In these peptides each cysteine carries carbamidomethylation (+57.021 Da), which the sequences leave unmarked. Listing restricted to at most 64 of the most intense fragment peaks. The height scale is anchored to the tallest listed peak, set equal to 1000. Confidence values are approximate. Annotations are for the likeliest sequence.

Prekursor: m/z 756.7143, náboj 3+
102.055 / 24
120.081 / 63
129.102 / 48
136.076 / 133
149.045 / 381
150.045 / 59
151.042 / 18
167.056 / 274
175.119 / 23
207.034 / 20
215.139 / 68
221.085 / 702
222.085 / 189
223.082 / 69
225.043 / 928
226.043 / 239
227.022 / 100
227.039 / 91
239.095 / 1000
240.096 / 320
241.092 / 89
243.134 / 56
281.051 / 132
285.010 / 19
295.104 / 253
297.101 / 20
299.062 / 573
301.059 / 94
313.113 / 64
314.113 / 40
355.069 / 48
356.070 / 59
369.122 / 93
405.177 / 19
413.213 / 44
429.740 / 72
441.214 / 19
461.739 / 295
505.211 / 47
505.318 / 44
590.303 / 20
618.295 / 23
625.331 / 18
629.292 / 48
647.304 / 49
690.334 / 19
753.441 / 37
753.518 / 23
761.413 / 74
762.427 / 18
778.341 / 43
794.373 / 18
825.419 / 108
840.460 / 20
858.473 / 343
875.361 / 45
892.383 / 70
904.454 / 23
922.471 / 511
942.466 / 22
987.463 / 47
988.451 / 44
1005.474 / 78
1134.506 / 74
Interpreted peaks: y7 = 825.419; y7(2+) = 413.213; y8 +P = 922.471; y8(2+) = 461.739; b2 +EL = 243.134; b5 +FQE = 647.304; b6 +M = 778.341; b7 +N = 892.383; b8 +I = 1005.474; b9 +E = 1134.506; y1-H2O = 129.102; y8-CH4SO = 858.473; y8-H2O = 904.454; y8-CH4SO(2+) = 429.740; b5-H2O = 629.292; b7-NH3 = 875.361; b8-H2O = 987.463; b8-NH3 = 988.451; a1 = 102.055; a2 = 215.139; internal-FQE = 405.177; internal-PPYM(+15.99) = 505.211; internal-PPYM(+15.99)I = 618.295; Imm-F = 120.081; Imm-Y = 136.076
Putative peptide: ELFQEMNIELVPPYM(+15.99)IASK
Confidence: high, 90%
Alternatives: none found
Theoretical neutral mass: 2267.1218 Da
Explained intensity: 28%
From protein: Actin-like protein 6A (ACTL6A, O96019)
Position in protein: 208-226
Precursor neutral mass: 2267.121 Da

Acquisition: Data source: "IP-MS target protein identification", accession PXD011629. Experimental condition: material: SDS-PAGE gel band of immunoprecipitate; treatment: immunoprecipitation with monoclonal antibody; extract: antibody pull-down, in-gel digest. Peptides were produced with trypsin as the protease. Tandem mass spectra were obtained by HCD.